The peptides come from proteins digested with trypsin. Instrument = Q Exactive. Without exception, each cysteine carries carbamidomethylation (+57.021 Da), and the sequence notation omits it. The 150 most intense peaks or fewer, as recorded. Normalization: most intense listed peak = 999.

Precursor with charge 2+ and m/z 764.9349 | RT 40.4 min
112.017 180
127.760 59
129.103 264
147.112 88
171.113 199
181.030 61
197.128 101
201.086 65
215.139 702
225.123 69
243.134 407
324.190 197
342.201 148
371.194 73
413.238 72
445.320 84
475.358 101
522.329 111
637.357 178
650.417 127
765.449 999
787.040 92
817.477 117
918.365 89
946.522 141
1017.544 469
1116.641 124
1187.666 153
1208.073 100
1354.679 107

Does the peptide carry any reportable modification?
Negative.

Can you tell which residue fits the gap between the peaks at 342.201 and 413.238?
The spacing comes out at 71.037. That corresponds to alanine (A), residue mass 71.037.

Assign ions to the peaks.
y1	147.112
y4	445.320
y8	817.477
y9	946.522
y10	1017.544
y11	1116.641
y12	1187.666
b2	243.134
b3	342.201
b4	413.238
y1-H2O	129.103
b2-H2O	225.123
b3-H2O	324.190
a2	215.139
VA internal	171.113
AE internal	201.086
AVAE internal	371.194

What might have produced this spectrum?
EIVAVAEATAEGIKK - near certain

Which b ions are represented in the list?
b2, b3 and b4.

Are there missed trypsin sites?
1 skipped, after K14.

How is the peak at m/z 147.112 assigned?
The peak at m/z 147.112 is assigned to y1, which represents the last residue (K), charge 1+.

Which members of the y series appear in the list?
y1, y4, y8, y9, y10, y11 and y12.